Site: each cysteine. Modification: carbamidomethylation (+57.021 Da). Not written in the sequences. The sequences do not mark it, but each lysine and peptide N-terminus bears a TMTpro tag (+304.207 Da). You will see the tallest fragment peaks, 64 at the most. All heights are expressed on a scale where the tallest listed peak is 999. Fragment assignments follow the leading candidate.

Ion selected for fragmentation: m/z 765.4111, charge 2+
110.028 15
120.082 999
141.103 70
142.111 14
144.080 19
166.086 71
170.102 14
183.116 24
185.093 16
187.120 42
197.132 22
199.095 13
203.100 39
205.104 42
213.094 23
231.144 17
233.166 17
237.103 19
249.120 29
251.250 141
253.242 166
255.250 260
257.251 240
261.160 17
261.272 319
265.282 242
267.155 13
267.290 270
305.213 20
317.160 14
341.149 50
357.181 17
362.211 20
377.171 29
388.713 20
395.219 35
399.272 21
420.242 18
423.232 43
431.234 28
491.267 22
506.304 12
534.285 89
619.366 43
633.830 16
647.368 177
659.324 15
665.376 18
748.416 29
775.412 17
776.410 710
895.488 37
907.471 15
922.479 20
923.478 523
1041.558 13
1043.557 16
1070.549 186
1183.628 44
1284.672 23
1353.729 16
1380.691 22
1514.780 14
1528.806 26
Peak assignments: {"420.242": "b1+", "534.285": "b2+", "647.368": "b3+", "776.410": "b4+", "923.478": "b5+", "1070.549": "b6+", "1183.628": "b7+", "1284.672": "b8+", "619.366": "a3+", "748.416": "a4+", "895.488": "a5+", "233.166": "FL-CO internal", "261.160": "FL internal", "120.082": "immonium F", "305.213": "intact tag"}
Candidate: DNLEFFLTNL (confident, 99%)
PTMs: only the fixed ones; Precursor mass error: -1.4 ppm; Bond coverage: 8 of 9; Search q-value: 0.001; Measured neutral mass: 1528.808 Da; Residues whose order the peaks leave open: N9-L10

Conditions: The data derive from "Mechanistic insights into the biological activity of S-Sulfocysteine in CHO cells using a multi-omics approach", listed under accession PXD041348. Sample organism: Cricetulus griseus. Conditions of this sample: run type: fraction series; strain: CHO-K1 GS; material: cells; extract: tryptic peptides, high pH reversed-phase fraction; fraction: fraction 3. Enzymatic digestion was performed using trypsin. Which instrument? timsTOF Pro.